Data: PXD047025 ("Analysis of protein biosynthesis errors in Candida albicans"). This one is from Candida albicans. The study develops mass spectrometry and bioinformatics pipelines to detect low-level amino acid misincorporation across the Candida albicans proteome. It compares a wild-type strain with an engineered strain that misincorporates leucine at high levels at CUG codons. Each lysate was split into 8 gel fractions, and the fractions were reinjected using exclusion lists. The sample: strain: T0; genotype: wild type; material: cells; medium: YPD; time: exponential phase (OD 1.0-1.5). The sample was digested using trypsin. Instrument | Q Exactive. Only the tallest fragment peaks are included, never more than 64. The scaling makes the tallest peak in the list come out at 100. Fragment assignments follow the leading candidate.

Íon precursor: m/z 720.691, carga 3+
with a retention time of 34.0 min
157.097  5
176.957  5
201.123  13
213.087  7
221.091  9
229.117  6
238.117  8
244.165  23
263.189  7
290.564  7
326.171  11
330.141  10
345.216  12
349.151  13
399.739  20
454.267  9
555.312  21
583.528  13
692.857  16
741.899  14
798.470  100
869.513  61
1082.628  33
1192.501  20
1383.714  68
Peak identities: y2 +PK = 244.165; y3 +T = 345.216; y7 = 798.470; y7(2+) = 399.739; y8 +A = 869.513; y11 +GGV = 1082.628; y14 +GDE = 1383.714; y15(2+) +V = 741.899; b2 +YG = 221.091; b3 +Q = 349.151; b13 = 1192.501; internal VG = 157.097; internal DI-28 = 201.123; internal PD = 213.087; internal DI = 229.117; internal PDI = 326.171; internal SAGN = 330.141; internal PDIK = 454.267; internal PDIKT = 555.312
Candidate: YGQSAGNVGDEGGVAPDIKTPK, 0.90
Theoretical neutral mass: 2159.0495 Da
Intensity explained: 89%
Bond coverage: 10 of 21
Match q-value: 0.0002
From protein: Enolase 1 (ENO1, P30575)
Order taken from the database: Y1-G2, S4-N7, G9-E11, P16-K19, P21-K22